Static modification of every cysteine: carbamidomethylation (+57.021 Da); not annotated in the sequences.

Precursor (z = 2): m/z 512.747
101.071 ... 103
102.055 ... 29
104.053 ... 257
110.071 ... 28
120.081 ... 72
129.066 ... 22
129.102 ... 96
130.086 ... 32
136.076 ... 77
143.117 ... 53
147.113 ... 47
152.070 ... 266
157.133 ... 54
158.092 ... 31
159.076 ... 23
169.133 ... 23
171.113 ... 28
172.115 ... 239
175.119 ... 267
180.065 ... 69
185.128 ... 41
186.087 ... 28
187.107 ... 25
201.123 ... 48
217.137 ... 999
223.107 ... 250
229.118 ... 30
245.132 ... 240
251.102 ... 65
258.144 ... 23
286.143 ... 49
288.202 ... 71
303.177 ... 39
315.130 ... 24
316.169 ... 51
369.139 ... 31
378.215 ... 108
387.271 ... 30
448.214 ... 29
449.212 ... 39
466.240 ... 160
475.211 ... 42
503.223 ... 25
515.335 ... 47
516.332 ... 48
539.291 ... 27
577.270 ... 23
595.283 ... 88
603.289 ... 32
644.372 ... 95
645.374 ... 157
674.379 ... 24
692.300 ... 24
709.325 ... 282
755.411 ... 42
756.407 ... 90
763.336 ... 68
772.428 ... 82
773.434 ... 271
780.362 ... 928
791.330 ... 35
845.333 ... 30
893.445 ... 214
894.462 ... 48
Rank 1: MLANEYQR - confident
Modifications: none | Chemical formula: C43H69N13O14S | Calculated mass: 1023.4808 Da | Matched intensity: 59% | Cleavages seen: 7 of 7 | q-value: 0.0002 | Neutral mass: 1023.479 Da | Residues whose order the peaks leave open: none
Assigned peaks: Q immonium (101.071), E immonium (102.055), M immonium (104.053), Y immonium (136.076), internal LA-28 (157.133), y1-17 (158.092), y1 (175.119), internal LA (185.128), internal AN (186.087), a2 (217.137), b2 (245.132), y2 (303.177), internal ANE (315.130), b3 (316.169), y3-17 (449.212), y3 (466.240), y4-18 (577.270), y4 (595.283), y5-17 (692.300), y5 (709.325), y6-17 (763.336), y6 (780.362), y7 (893.445)

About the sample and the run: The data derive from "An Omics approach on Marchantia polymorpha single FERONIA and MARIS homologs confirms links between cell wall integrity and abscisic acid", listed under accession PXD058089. The sample material stems from Marchantia polymorpha. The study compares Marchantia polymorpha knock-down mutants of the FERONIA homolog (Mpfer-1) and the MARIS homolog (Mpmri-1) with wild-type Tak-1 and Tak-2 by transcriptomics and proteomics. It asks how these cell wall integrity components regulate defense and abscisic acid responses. Experimental condition: run type: fraction series; material: thallus with rhizoids; pooled conditions: Tak-1, Tak-2, Mpfer-1, Mpmri-1; extract: strong cation exchange fractionation; fraction: SCX fraction 6. Digestion protease: trypsin. Acquired on Q Exactive Plus with HCD.